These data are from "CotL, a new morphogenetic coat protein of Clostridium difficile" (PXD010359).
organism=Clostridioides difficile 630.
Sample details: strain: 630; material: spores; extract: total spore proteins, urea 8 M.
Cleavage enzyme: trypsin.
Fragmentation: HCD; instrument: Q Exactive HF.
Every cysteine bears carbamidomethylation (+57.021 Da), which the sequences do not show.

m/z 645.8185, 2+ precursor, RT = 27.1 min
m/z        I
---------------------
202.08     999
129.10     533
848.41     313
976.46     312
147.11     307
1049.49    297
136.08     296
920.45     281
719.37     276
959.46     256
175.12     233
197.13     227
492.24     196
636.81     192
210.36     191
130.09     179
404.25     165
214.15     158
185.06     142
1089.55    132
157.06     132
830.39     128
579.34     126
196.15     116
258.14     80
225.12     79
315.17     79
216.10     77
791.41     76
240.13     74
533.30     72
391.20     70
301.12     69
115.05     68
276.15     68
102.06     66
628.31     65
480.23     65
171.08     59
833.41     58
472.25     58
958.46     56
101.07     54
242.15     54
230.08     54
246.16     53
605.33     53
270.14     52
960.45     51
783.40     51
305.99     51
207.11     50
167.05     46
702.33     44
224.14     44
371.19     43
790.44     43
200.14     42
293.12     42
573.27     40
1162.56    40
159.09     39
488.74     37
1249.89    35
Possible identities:
#1 QLESNNLTTDR: very strong
Modifications: none
Molecular formula: C51H87N17O22
Bond coverage: 9 of 10
From protein: Cell wall-binding protein cwp14 (cwp14, Q183H0)
Measured neutral mass: 1289.622 Da
Annotation: y1 175.12; y3 391.20; y4 492.24; y5 605.33; y6 719.37; y7 833.41; y8 920.45; y9 1049.49; y10 1162.56; b2 242.15; b3 371.19; b2-H2O 224.14; b2-NH3 225.12; a1 101.07; a2 214.15; precursor-H2O²⁺ 636.81; imm. E 102.06
Likely also present: SNIQEWEKEK, charge 2, m/z 645.82; its peaks: y1 147.11; b2 202.08; y2 276.15; b3 315.17; y3 404.25; y4 533.30; y6 848.41; y8 1089.55